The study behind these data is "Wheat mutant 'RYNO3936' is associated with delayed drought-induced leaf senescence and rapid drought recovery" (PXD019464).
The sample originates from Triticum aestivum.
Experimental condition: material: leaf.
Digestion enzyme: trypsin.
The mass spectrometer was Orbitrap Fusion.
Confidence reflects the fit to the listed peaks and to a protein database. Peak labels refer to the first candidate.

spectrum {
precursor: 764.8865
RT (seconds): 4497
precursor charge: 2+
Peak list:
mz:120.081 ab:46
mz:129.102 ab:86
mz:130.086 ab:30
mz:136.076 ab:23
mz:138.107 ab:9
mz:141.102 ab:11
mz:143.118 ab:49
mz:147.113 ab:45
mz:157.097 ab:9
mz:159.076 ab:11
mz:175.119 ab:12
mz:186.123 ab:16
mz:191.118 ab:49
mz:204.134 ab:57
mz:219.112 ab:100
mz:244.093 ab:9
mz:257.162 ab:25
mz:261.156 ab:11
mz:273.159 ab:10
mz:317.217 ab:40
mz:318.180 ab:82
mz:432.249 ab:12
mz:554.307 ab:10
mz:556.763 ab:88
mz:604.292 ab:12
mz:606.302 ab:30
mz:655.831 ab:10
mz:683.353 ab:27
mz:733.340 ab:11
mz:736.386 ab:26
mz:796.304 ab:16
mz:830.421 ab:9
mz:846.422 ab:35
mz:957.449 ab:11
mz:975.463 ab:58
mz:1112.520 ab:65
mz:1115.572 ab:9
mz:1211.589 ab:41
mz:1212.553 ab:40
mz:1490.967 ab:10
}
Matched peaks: b2 at 219.112, y9 2+ at 556.763, y1-H2O at 129.102, b3 at 318.180, y9 at 1112.520, y8 at 975.463, y2 at 204.134, a2 at 191.118, immonium F at 120.081, y1 at 147.113, y10 at 1211.589, b10 at 1212.553, y3 at 317.217, y7 at 846.422, y10 2+ at 606.302, y1-NH3 at 130.086, b6 at 683.353, y2-H2O at 186.123, y4 at 432.249, y5 at 604.292, y6 at 733.340, y8-H2O at 957.449, b5 at 554.307, y11 2+ at 655.831
Candidates, best first:
1) AFVVHELED[+57.0215]DLGK, 55%
2) AFVVHELEDD[+57.0215]LGK, 10%
3) AFVVHELE[+57.0215]DDLGK, 5%
4) none of these, 30%
The peaks do not settle the modification site.